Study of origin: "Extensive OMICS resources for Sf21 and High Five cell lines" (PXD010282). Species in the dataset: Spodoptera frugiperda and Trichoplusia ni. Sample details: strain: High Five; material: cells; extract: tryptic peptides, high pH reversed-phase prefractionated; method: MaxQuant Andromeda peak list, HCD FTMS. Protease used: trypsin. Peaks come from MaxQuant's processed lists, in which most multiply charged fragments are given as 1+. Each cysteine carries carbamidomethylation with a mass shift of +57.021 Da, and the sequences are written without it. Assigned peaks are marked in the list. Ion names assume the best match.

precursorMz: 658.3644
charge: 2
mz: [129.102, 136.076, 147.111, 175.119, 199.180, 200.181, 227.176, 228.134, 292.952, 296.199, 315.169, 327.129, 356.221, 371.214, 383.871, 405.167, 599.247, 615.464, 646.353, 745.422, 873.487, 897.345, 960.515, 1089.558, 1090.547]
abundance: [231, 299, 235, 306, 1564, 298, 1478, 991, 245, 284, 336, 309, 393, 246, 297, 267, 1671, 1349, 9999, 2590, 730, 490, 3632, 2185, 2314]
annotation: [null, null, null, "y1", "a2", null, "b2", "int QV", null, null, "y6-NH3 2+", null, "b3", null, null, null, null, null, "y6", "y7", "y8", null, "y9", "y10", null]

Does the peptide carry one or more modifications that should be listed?
None to report.

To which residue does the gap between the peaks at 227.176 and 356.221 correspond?
The observed gap, 129.045, agrees with the residue mass of glutamate (E), 129.043.

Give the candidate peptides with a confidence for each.
  LLESQVPATTTR | firm

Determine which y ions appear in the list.
y1, y6, y7, y8, y9 and y10.

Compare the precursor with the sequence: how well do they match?
Taking 658.3644 as the calculated m/z, the error equals -0.1 ppm.